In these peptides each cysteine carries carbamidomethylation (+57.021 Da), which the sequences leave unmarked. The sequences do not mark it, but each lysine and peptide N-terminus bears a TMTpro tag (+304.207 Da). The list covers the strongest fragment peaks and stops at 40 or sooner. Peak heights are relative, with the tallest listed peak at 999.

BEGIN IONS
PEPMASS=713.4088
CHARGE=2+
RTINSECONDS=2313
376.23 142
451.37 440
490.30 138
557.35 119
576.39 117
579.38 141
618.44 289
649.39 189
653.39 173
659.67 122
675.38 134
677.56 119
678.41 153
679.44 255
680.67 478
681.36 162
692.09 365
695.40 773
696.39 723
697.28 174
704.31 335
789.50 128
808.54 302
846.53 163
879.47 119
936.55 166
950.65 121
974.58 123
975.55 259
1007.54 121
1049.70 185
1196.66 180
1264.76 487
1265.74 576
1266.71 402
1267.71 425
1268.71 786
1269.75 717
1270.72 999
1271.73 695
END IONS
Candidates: {"GGAGAGGGWK": "99%"}
Calculated monoisotopic mass: 1424.8021 Da | Precursor error: +0.6 ppm | Bonds covered: 7 of 9 | Protein match: Golgi apparatus protein 1 (GLG1, Q92896) | Residues: 102-111 | Measured neutral mass: 1424.803 Da
Peaks accounted for:
451.37	y1
490.30	b3
618.44	b5
675.38	b6
704.31	precursor-H2O++
789.50	b8
808.54	y5
879.47	y6
936.55	y7
975.55	b9
1007.54	y8

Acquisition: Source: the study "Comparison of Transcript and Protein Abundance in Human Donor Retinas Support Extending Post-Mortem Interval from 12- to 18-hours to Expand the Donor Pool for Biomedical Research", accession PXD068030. The sample was obtained from Homo sapiens. The sample: material: retina (macular punch inferior to fovea); mixed in multiplex: post-mortem interval 12 h and 18 h, 7 donors; fraction: high pH fraction 29% acetonitrile. The peptides come from proteins digested with trypsin. Instrument: Orbitrap Eclipse, CID. Fragment masses are of low resolution, good to about 0.5 m/z.